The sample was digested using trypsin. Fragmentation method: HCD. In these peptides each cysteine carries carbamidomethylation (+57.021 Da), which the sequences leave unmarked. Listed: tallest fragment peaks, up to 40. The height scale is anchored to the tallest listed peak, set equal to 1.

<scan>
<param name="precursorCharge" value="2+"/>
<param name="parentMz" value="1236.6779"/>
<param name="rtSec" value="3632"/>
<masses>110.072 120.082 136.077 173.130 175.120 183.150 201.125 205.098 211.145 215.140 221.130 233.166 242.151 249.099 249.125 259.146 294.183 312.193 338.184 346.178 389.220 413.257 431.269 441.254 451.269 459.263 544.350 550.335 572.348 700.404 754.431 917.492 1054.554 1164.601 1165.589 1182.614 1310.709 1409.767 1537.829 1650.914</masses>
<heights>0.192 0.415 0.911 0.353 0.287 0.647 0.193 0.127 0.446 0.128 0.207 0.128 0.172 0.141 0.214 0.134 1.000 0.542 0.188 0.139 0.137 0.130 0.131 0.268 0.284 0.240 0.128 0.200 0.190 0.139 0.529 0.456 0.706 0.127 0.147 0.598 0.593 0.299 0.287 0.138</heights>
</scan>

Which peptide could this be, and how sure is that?
SLYPLTFIQVKQHYGFVLYR 0.99

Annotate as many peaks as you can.
internal-PLT-H2O = 294.183, imm Y = 136.077, y8 = 1054.554, internal-PL-CO = 183.150, y9 = 1182.614, y10 = 1310.709, internal-PLT = 312.193, y6 = 754.431, y7 = 917.492, internal-PL = 211.145, imm F = 120.082, a2 = 173.130, y11 = 1409.767, y1 = 175.120, y12 = 1537.829, y3 = 451.269, internal-PLTF = 459.263, internal-TF = 249.125, internal-TF-CO = 221.130, y4 = 550.335, b2 = 201.125, imm H = 110.072, internal-PLTFI = 572.348, y2 = 338.184, internal-IQ = 242.151, y9-NH3 = 1165.589, b3-H2O = 346.178, internal-PLTFIQ = 700.404, y13 = 1650.914, internal-FIQ = 389.220, internal-LT = 215.140, internal-GF = 205.098